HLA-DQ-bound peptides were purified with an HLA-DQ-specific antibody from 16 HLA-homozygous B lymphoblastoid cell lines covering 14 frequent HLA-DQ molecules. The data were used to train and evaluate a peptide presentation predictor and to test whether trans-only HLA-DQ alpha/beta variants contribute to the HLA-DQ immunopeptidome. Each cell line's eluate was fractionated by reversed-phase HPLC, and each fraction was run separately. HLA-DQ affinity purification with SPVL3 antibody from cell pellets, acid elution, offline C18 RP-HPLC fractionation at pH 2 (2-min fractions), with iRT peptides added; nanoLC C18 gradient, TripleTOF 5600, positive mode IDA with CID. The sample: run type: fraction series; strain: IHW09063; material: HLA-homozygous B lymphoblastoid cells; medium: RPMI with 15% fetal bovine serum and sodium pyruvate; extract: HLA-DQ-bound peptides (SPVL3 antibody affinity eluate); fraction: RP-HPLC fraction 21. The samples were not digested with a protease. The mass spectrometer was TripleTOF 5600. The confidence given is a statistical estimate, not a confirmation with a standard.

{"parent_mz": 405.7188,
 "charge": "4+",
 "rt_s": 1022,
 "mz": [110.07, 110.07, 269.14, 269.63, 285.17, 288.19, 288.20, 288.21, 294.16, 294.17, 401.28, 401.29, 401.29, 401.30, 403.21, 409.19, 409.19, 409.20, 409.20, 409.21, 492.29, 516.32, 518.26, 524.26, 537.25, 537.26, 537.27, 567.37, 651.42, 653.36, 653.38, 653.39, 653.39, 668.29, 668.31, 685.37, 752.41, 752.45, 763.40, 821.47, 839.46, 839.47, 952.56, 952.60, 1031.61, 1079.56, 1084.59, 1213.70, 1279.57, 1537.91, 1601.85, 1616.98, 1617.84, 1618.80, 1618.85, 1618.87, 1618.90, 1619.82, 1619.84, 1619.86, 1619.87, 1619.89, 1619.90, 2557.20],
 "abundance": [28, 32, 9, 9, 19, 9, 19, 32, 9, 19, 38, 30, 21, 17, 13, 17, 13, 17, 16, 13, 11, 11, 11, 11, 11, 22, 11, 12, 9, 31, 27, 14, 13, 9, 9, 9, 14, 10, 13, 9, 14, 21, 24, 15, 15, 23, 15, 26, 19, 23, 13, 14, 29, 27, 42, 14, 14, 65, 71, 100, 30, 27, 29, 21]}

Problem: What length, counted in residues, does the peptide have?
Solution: The peptide is 13 residues long.

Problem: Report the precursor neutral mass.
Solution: Computed: 1618.846 Da. Method: (m/z − 1.00728) × 4.

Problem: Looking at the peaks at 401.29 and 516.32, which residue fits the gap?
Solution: The peaks are 115.03 apart, matching aspartate (D) with residue mass 115.03.

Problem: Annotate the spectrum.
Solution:
288.20 y2 +RL
401.29 y3 +I
516.32 y4 +D
653.38 y5 +H
752.45 y6 +V
839.47 y7 +S
952.56 y8 +L
294.17 b2 +RH
409.20 b3 +D
537.25 b4 +Q
269.14 b4++
668.29 b5 +M
821.47 y7-H2O
1619.84 p
110.07 H immonium

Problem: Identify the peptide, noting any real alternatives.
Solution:
- RHDQMLSVHDIRL - near certain

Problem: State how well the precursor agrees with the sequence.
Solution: +6.1 ppm, based on a calculated m/z of 405.7163.

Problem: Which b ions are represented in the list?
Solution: b2, b3, b4 and b5.